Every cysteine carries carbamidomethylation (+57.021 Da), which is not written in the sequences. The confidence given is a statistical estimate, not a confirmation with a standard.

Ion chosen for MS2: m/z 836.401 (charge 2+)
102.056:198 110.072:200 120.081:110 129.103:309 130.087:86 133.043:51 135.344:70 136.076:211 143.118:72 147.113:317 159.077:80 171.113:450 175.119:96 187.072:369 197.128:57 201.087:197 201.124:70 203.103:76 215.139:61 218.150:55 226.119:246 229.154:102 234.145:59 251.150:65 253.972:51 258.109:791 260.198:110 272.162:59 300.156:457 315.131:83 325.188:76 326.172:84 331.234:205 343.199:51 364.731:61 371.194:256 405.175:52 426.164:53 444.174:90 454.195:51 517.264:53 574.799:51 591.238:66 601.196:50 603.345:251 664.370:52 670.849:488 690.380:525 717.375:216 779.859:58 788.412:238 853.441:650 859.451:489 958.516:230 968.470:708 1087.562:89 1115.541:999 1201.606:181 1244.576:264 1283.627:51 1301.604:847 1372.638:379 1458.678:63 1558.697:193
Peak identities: y1 +K at 147.11 | y2 +I at 260.20 | y3 +A at 331.23 | y6 +GSQ at 603.35 | y7 +S at 690.38 | y8 +Y at 853.44 | y9 +D at 968.47 | y10 +F at 1115.54 | y11 +E at 1244.58 | y12 +G at 1301.60 | y13 +A at 1372.64 | y15 +GQ(deam) at 1558.70 | y15 2+ at 779.86 | b2 +IG at 171.11 | b3 +Q(deam) at 300.16 | b4 +A at 371.19 | y1-H2O at 129.10 | y1-NH3 at 130.09 | a2 at 143.12 | a3 at 272.16 | a4 at 343.20 | internal GQ(deam)-CO at 159.08 | internal GQ(deam) at 187.07 | internal Q(deam)A at 201.09 | internal GQ(deam)A at 258.11 | internal GQ(deam)AG at 315.13 | internal AGEF at 405.18 | internal FDY at 426.16 | imm E at 102.06 | imm F at 120.08 | imm Y at 136.08
Candidate peptides:
1. IGQ(deam)AGEFDYSGSQAIK (prob. 99%)
Modified residues: deamidation on Q3 | Formula: C73H110N18O27 | Theoretical neutral mass: 1670.7788 Da | Explained intensity: 70% | Protein match: Multifunctional protein CAD (CAD, P27708) | Organism: Homo sapiens | Neutral mass: 1670.787 Da

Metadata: Origin (species): Homo sapiens. Sample conditions: material: stimulated saliva; extract: LysC and trypsin digest; method: nano-LC C18 reversed phase, Q Exactive HF, top12 DDA HCD. Which fragmentation method? HCD.